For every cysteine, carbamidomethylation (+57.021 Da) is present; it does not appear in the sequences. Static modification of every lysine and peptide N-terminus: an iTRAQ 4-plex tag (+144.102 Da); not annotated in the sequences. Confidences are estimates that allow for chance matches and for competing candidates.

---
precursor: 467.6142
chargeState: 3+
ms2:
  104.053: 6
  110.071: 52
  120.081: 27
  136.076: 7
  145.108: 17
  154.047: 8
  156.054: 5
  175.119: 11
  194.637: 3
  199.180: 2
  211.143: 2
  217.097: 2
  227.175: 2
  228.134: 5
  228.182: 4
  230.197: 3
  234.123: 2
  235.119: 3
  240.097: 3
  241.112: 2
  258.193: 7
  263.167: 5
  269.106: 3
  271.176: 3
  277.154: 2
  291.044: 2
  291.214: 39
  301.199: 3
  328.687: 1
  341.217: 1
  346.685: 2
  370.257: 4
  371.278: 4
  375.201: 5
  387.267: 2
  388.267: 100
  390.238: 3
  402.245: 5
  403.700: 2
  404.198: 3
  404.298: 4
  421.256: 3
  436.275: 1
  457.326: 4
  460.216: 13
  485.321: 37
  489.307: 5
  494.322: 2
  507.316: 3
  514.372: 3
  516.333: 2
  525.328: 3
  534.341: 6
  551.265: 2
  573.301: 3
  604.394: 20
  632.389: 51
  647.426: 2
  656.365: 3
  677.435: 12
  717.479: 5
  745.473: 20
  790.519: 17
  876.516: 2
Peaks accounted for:
  291.214 y1 +K
  388.267 y2 +P
  194.637 y2++
  525.328 y3 +H
  263.167 y3++
  656.365 y4 +M
  328.687 y4++
  258.193 b1 +I
  371.278 b2 +L
  485.321 b3 +N
  632.389 b4 +F
  745.473 b5 +L
  876.516 b6 +M
  370.257 y2-H2O
  507.316 y3-H2O
  230.197 a1
  457.326 a3
  604.394 a4
  717.479 a5
  228.134 internal-LN
  235.119 internal-HP
  241.112 internal-MH-CO
  269.106 internal-MH
  375.201 internal-LNF
  104.053 immonium M
  110.071 immonium H
  120.081 immonium F
  145.108 whole tag
Best candidate: ILNFLMHPK (prob. 0.99)
Error: -3.3 ppm
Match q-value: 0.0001
From protein: Protein DEK (Dek, Q7TNV0)
Protein positions: 183-191
Observed mass: 1399.821 Da

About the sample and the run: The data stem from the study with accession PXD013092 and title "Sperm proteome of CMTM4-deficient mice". Organism of origin: Mus musculus. Digestion of the proteins employed trypsin. The mass spectrometer used for acquisition was Q Exactive.